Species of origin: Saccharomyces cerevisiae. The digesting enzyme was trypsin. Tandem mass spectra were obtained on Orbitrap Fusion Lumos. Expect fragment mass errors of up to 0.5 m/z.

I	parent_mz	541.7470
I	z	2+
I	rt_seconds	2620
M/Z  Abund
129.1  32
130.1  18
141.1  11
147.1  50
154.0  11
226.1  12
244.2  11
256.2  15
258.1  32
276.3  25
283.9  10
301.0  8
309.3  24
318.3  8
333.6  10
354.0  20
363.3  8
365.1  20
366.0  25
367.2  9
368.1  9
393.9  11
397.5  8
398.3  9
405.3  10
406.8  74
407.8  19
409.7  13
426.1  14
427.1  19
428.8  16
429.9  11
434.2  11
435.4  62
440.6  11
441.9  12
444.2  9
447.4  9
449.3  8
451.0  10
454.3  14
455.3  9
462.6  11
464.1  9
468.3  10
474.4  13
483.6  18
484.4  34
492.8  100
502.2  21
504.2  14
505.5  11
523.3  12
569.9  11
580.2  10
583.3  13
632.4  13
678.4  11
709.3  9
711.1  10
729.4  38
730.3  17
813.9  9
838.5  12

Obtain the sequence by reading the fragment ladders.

In neutral form, the 2+ precursor at m/z 541.7470 has a mass of 1081.479 Da.

y-ion ladder, read starting at the C-terminus, from H2O plus a proton (19.018):
y1 147.1: +128.1 = K/Q
y2 276.3: +129.2 = E
y3 405.3: +129.0 = E
y4 504.2: +98.9 = V
y5 632.4: +128.2 = K/Q
y6 729.4: +97.0 = P
Taking the last y ion from MH+ leaves 353.1 = a gap, left open

Starting from a proton (1.007), the b series reads from the N-terminus:
b? 354.0: +353.0 = a gap, left open
b? 451.0: +97.0 = P
b? 678.4: +227.4 = maybe A + R, or K/Q + V, or L/I + N; order not shown
From the last b ion to the whole peptide (MH+, less water): 386.1 = a gap, left open

So far the sequence reads [353.0]P(K/Q)VEE(K/Q), with masses in place of the unread parts.

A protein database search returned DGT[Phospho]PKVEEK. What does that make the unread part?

353.0: DGT[Phospho], 353.062 by calculation
Total: 1081.469 Da calculated, 1081.479 Da from the precursor.

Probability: 0.99
Peak labels:
147.1,y1
276.3,y2
405.3,y3
504.2,y4
632.4,y5
729.4,y6
484.4,y8++
354.0,b3
451.0,b4
678.4,b6
129.1,y1-H2O
258.1,y2-H2O
406.8,y7-H3PO4++
435.4,y8-H3PO4++
580.2,b6-H3PO4
709.3,b7-H3PO4
838.5,b8-H3PO4
492.8,precursor-H3PO4++
730.3,y6 M+1